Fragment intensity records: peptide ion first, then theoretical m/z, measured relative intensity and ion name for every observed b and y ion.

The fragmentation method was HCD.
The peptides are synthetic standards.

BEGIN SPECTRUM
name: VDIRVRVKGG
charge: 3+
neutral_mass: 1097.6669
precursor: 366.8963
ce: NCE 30
Ion m/z  Abundance  assignment
133.06  0.06  y_2
215.10  0.06  b_2
261.16  0.02  y_3
370.23  0.03  b_6²⁺
386.25  0.03  y_7²⁺
442.79  0.80  y_8²⁺
483.81  0.05  b_8²⁺
500.31  1.00  y_9²⁺
512.32  0.01  b_9²⁺
516.33  0.01  y_5
615.39  0.03  y_6
END SPECTRUM

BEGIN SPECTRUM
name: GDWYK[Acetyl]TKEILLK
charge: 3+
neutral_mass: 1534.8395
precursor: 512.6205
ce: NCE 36
Ion m/z  Abundance  assignment
147.11  0.69  y_1
173.06  0.27  b_2
187.14  0.02  y_3²⁺
260.20  0.50  y_2
359.14  0.05  b_3
373.28  0.18  y_3
422.78  0.02  y_7²⁺
486.36  0.15  y_4
507.83  0.53  y_8²⁺
589.36  1.00  y_9²⁺
615.41  0.18  y_5
682.40  0.16  y_10²⁺
743.50  0.16  y_6
844.55  0.53  y_7
1014.66  0.19  y_8
1177.72  0.06  y_9
END SPECTRUM

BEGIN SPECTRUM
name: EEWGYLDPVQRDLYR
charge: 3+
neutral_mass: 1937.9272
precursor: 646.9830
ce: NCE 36
Ion m/z  Abundance  assignment
175.12  0.10  y_1
259.09  0.04  b_2
451.27  0.11  y_3
523.79  1.00  y_8²⁺
566.29  0.02  y_4
581.30  0.04  y_9²⁺
637.85  0.10  y_10²⁺
719.38  0.05  y_11²⁺
747.89  0.25  y_12²⁺
840.93  0.11  y_13²⁺
END SPECTRUM

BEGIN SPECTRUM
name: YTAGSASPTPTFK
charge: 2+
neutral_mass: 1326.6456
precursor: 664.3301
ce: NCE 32
Ion m/z  Abundance  assignment
147.11  0.07  y_1
265.12  0.44  b_2
294.18  0.15  y_2
336.16  0.02  b_3
345.69  0.03  y_6²⁺
389.21  0.02  y_7²⁺
393.18  0.03  b_4
395.23  0.05  y_3
480.21  0.03  b_5
492.28  1.00  y_4
551.25  0.02  b_6
593.33  0.07  y_5
638.28  0.01  b_7
690.38  0.61  y_6
777.41  0.45  y_7
848.45  0.26  y_8
935.48  0.19  y_9
992.50  0.49  y_10
1063.54  0.67  y_11
1164.59  0.09  y_12
END SPECTRUM